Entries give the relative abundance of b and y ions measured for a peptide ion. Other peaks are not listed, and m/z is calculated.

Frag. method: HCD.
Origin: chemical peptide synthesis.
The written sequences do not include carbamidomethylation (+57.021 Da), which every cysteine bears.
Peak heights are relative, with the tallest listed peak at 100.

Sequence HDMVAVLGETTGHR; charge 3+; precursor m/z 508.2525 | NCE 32
175.119 ... 16 y1
235.627 ... 4 y4²⁺
253.093 ... 16 b2
277.623 ... 4 b5²⁺
286.151 ... 9 y5²⁺
312.178 ... 5 y2
327.157 ... 4 b6²⁺
350.672 ... 2 y6²⁺
369.199 ... 22 y3
379.183 ... 13 y7²⁺
383.699 ... 5 b7²⁺
384.134 ... 10 b3
412.210 ... 3 b8²⁺
435.725 ... 12 y8²⁺
470.247 ... 29 y4
483.202 ... 23 b4
527.255 ... 3 b10²⁺
554.239 ... 92 b5
570.312 ... 2 y11²⁺
571.295 ... 46 y5
653.308 ... 88 b6
700.337 ... 19 y6
757.359 ... 100 y7
766.392 ... 7 b7
823.413 ... 7 b8
870.443 ... 27 y8
952.456 ... 3 b9
969.511 ... 2 y9
1040.548 ... 1 y10

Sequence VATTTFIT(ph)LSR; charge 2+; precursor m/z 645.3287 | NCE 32
171.113 ... 100 b2
175.119 ... 47 y1
262.151 ... 50 y2
272.160 ... 19 b3
375.235 ... 29 y3
816.402 ... 45 y6
917.449 ... 47 y7
1018.497 ... 42 y8
1119.545 ... 35 y9

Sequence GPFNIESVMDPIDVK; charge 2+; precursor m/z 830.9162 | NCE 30
147.113 ... 31 y1
155.081 ... 35 b2
246.181 ... 31 y2
302.150 ... 22 b3
361.208 ... 20 y3
416.193 ... 29 b4
529.277 ... 21 b5
571.345 ... 100 y5
658.320 ... 10 b6
686.372 ... 18 y6
817.412 ... 34 y7
916.481 ... 20 y8
1003.513 ... 52 y9
1090.487 ... 9 b10
1132.555 ... 78 y10
1245.640 ... 18 y11
1359.682 ... 19 y12

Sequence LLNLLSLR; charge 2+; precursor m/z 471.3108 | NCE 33
175.119 ... 9 y1
227.175 ... 17 b2
288.203 ... 3 y2
341.218 ... 17 b3
375.235 ... 17 y3
488.319 ... 27 y4
601.403 ... 21 y5
715.446 ... 100 y6
828.530 ... 18 y7

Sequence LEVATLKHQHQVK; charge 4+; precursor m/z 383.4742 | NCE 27
147.113 ... 9 y1
243.134 ... 18 b2
246.181 ... 7 y2
339.870 ... 1 y8³⁺
342.202 ... 1 b3
373.552 ... 8 y9³⁺
374.240 ... 5 y3
388.712 ... 12 y6²⁺
397.232 ... 18 y10³⁺
430.254 ... 9 y11³⁺
452.759 ... 20 y7²⁺
462.261 ... 4 b12³⁺
473.269 ... 4 y12³⁺
509.301 ... 25 y8²⁺
511.299 ... 12 y4
514.287 ... 2 b5
559.825 ... 60 y9²⁺
595.344 ... 100 y10²⁺
639.357 ... 8 y5
644.878 ... 4 y11²⁺
776.416 ... 20 y6
904.511 ... 4 y7